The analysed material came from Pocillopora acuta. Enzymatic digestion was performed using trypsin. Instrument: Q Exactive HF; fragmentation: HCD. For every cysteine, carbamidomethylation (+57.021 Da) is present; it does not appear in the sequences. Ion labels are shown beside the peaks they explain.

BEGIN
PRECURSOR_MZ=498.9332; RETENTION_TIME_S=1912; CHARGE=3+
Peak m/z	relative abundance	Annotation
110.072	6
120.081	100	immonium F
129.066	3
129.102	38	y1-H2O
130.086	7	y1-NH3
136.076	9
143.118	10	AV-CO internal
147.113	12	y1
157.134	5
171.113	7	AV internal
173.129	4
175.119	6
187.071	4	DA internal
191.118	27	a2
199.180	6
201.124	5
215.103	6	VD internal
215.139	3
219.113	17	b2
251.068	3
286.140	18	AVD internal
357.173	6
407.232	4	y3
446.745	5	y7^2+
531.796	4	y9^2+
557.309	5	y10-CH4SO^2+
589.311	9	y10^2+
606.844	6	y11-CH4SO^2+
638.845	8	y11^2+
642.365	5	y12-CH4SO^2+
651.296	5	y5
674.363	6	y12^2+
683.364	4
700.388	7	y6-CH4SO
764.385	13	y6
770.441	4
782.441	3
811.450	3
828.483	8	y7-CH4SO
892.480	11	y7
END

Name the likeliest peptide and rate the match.
  FAVDAVKLEDM[Oxidation]IK [0.99]